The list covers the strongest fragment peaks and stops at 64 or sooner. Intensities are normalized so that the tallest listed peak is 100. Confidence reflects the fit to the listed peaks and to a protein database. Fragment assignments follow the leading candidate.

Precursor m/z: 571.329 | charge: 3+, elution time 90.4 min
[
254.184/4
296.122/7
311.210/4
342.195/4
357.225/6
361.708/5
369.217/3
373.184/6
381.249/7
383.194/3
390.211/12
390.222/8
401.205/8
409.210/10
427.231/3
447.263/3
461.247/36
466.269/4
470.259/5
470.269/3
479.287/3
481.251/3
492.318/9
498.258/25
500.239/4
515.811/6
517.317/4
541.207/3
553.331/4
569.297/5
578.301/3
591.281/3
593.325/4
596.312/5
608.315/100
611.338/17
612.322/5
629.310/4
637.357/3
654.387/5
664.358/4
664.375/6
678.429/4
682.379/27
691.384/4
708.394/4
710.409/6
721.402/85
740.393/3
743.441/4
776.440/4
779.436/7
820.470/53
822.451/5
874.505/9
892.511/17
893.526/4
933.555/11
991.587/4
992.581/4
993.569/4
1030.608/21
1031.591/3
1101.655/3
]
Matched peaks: int(SPLA) = 369.217; y3-NH3 = 373.184; int(APIV) = 381.249; b4-H2O = 383.194; y3 = 390.211; b4 = 401.205; y4 = 461.247; a5 = 470.259; int(PLAPI) = 492.318; b5 = 498.258; y9 2+ = 515.811; b6-H2O = 593.325; y5 = 608.315; b6 = 611.338; a7 = 654.387; b7 = 682.379; y6 = 721.402; b8 = 779.436; y7 = 820.470; b9-H2O = 874.505; b9 = 892.511; y8 = 933.555; b10 = 991.587; y9 = 1030.608; y10 = 1101.655
Leading candidate: ALESPLAPIVIFATNR, probability 0.99
Calculated mass: 1710.9669 Da | Explained intensity: 74% | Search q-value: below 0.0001 | Observed mass: 1710.965 Da | Stretches of unproven order: A1-S4, T14-R16

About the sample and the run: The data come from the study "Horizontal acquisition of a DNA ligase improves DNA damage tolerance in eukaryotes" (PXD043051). The sample under study is from Adineta vaga. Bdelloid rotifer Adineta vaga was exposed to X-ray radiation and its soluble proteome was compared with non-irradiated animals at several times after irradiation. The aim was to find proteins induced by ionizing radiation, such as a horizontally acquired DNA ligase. Sample conditions: material: whole animal soluble protein extract. Cleaved with trypsin. The mass spectrometer used for acquisition was timsTOF Pro.